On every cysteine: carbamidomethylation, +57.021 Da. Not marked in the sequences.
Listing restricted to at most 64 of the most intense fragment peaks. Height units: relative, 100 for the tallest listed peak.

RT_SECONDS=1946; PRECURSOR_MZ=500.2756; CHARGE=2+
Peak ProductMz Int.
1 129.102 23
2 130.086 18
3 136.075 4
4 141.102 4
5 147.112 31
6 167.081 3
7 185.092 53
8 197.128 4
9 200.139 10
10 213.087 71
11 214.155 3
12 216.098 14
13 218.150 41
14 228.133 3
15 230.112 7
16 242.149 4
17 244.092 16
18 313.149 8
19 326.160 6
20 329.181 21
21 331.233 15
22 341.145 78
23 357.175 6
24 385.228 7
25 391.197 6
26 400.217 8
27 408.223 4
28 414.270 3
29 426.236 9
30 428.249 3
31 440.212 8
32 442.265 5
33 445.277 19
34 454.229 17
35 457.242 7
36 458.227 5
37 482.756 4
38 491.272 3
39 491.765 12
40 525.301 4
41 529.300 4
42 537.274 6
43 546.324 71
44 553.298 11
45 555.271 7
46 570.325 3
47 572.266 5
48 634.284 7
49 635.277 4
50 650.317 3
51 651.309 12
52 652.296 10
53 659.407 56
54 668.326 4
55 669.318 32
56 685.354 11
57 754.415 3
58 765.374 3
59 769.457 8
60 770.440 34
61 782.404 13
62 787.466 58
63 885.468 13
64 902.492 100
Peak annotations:
  147.112 y1+ +K
  218.150 y2+ +A
  331.233 y3+ +I
  445.277 y4+ +N
  546.324 y5+ +T
  659.407 y6+ +I
  787.466 y7+ +Q
  902.492 y8+ +D
  213.087 b2+ +PD
  341.145 b3+ +Q
  454.229 b4+ +I
  555.271 b5+ +T
  669.318 b6+ +N
  782.404 b7+ +I
  129.102 y1-H2O+
  130.086 y1-NH3+
  200.139 y2-H2O+
  428.249 y4-NH3+
  529.300 y5-NH3+
  769.457 y7-H2O+
  770.440 y7-NH3+
  385.228 y7-H2O++
  885.468 y8-NH3+
  651.309 b6-H2O+
  652.296 b6-NH3+
  765.374 b7-NH3+
  185.092 a2+
  313.149 a3+
  426.236 a4+
  491.272 precursor-H2O++
  491.765 precursor-NH3++
  214.155 internal QI-CO
  216.098 internal TN
  228.133 internal NI
  242.149 internal QI
  244.092 internal DQ
  329.181 internal ITN
  357.175 internal DQI
  400.217 internal TNIA
  442.265 internal ITNI
  457.242 internal QITN
  458.227 internal DQIT
Possible sequences:
1. PDQITNIAK: 0.99
Monoisotopic mass: 998.5397 Da | Precursor error: -3.0 ppm | Share of listed intensity explained: 89% | From protein: N-acetylglucosamine-6-sulfatase (GNS, P15586) | Residues: 485-493 | Protein's organism: Homo sapiens | Stretches of unproven order: none

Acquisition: Organism: Homo sapiens. Fragmented by HCD.